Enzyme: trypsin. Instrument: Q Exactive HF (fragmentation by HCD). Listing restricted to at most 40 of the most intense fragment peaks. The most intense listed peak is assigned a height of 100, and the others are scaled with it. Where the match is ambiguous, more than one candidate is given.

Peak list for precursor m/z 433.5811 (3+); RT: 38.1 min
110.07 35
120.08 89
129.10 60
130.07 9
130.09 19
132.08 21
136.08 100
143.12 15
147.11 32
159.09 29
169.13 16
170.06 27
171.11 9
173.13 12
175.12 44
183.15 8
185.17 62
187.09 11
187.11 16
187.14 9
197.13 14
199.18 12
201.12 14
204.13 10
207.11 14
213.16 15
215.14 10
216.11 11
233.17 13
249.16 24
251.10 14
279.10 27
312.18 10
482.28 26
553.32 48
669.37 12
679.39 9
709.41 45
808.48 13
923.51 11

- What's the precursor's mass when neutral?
  Subtract 1.00728 from the m/z and multiply the result by 3: 1297.721 Da.

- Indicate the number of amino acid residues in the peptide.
  Number of residues: 12.

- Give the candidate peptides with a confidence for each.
  VLYDVGVAGIHR
Match confidence: 99%
Other contenders: none found

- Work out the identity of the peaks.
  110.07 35 immonium H
120.08 89 none
129.10 60 none
130.07 9 none
130.09 19 none
132.08 21 none
136.08 100 immonium Y
143.12 15 int VA-CO
147.11 32 none
159.09 29 none
169.13 16 none
170.06 27 none
171.11 9 int VA
173.13 12 none
175.12 44 y1
183.15 8 none
185.17 62 a2
187.09 11 none
187.11 16 none
187.14 9 none
197.13 14 none
199.18 12 none
201.12 14 none
204.13 10 none
207.11 14 none
213.16 15 b2
215.14 10 none
216.11 11 none
233.17 13 none
249.16 24 none
251.10 14 int YD-CO
279.10 27 int YD
312.18 10 y2
482.28 26 y4
553.32 48 y5
669.37 12 none
679.39 9 none
709.41 45 y7
808.48 13 y8
923.51 11 y9

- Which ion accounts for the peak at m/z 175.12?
  m/z 175.12: y1, the last residue (R), charge 1+.

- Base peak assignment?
  Identity of m/z 136.08: immonium Y - the immonium ion of tyrosine.